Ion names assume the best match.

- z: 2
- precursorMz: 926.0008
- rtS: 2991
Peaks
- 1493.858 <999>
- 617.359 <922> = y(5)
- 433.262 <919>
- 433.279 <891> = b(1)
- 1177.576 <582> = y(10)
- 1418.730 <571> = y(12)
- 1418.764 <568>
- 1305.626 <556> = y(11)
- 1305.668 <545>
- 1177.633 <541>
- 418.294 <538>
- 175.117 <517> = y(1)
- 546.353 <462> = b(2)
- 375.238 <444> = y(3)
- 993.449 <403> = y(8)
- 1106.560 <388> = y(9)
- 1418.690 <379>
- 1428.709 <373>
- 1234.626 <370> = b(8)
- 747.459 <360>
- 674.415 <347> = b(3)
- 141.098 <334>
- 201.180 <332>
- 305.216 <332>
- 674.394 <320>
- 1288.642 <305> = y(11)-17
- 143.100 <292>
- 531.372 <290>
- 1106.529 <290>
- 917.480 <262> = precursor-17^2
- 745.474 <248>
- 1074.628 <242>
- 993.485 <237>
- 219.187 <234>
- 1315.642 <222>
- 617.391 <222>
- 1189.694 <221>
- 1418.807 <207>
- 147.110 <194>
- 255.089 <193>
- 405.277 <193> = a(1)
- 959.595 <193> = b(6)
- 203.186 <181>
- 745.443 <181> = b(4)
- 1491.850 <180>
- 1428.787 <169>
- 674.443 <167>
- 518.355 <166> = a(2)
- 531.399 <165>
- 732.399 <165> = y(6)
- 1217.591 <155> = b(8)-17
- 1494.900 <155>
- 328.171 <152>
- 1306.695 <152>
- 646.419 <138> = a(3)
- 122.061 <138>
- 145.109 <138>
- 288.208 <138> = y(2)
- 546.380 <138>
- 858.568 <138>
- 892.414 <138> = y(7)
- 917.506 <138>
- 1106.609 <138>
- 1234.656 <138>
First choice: [iTRAQ8plex]-QLQALTC[Carbamidomethyl]DLESLR, 99%
Modifications: an iTRAQ 8-plex tag on the N-terminus and carbamidomethylation on C7
Molecular formula: C71[13C]7H135N22[15N]O26S
Calculated monoisotopic mass: 1849.9875 Da
Error: -0.2 ppm
From protein: Glial fibrillary acidic protein (GFAP, A0ABI7WV05)
Location: 288-300
Protein's organism: Felis catus
Order not shown by the fragments: L9-E10

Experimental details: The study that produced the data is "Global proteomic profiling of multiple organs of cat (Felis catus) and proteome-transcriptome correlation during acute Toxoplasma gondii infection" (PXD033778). The sample is from Felis catus. Recorded for this sample: time: 7 days post-infection. Proteolytic enzyme: trypsin. The instrument in this experiment was TripleTOF 5600.